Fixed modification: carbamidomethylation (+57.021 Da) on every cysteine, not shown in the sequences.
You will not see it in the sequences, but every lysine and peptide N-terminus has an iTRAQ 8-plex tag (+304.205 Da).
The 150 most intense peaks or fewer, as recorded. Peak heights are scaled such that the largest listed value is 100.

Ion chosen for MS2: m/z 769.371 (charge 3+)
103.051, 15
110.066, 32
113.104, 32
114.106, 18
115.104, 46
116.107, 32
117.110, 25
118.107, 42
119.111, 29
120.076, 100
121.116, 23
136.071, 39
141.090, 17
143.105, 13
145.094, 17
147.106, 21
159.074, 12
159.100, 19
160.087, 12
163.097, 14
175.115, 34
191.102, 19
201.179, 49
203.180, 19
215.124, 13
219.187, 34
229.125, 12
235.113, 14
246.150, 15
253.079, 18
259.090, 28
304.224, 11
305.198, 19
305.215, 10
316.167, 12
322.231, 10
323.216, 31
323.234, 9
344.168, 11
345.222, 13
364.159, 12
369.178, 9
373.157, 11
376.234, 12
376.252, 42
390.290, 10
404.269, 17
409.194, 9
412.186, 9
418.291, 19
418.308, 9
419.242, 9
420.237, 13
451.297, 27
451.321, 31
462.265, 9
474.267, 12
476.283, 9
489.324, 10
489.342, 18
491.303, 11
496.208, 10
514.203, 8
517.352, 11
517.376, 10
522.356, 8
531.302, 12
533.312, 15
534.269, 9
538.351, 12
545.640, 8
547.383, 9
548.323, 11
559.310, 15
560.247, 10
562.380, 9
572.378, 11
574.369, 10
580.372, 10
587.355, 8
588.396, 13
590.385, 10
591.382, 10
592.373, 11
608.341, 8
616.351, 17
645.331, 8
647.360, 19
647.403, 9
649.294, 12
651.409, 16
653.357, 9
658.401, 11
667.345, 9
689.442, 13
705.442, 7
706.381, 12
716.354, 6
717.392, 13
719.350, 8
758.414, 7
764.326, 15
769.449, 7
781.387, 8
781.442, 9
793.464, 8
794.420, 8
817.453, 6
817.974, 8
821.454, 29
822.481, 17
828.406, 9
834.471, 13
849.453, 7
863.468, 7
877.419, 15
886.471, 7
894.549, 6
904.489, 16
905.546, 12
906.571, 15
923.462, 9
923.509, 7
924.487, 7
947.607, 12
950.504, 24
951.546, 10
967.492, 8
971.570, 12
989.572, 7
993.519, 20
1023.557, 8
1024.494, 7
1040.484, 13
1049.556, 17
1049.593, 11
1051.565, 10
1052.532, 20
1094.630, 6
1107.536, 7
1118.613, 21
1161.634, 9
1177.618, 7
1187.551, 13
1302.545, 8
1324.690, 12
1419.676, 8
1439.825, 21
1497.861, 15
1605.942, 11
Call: IDNFEEFNFETGLAEAR
Match probability: 80%
Not ruled out: VISNADVDFYIDDDMIR selected as M+1, probability 10%
Another sequence also explains some of the peaks.
Fragment matches (top candidate): 113.104: tag reporter | 114.106: tag reporter | 115.104: tag reporter | 116.107: tag reporter | 117.110: tag reporter | 118.107: tag reporter | 119.111: tag reporter | 121.116: tag reporter | 305.215: cleaved tag | 418.291: b1 | 559.310: y5 | 616.351: y6 | 647.360: b3 | 717.392: y7 | 993.519: y9 | 1052.532: b6 | 1107.536: y10

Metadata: Organism(s): Arachis hypogaea. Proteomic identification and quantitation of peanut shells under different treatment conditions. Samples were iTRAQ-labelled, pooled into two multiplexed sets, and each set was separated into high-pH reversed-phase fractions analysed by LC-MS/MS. Sample conditions: run type: fraction series; material: shell; extract: high-pH reversed-phase peptide fraction; itraq channels: mixed treatment conditions. Digest: trypsin. Mass spectrometer used: TripleTOF 5600.